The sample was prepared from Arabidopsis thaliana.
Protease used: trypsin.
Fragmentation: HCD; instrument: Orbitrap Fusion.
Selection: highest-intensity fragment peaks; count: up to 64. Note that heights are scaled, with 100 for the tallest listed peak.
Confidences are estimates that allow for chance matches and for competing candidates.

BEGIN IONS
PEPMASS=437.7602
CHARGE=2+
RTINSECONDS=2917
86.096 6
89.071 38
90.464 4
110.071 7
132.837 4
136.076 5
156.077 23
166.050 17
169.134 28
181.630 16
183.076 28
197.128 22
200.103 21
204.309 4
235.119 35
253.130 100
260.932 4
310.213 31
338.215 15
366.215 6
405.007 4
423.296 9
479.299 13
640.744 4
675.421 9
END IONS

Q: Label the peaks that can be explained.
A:
| m/z | ion |
|---|---|
| 86.096 | L/I immonium |
| 110.071 | H immonium |
| 156.077 | y1 |
| 169.134 | internal PV-28 |
| 183.076 | b2-17 |
| 197.128 | internal PV |
| 200.103 | b2 |
| 235.119 | y2-18 |
| 253.130 | y2 |
| 310.213 | internal PVL |
| 338.215 | y6^2+ |
| 366.215 | y3 |
| 423.296 | internal PVLL |
| 479.299 | y4 |
| 675.421 | y6 |

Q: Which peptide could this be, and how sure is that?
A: AQPVLLPH
Conf.: confident

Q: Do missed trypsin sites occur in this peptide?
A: No, none.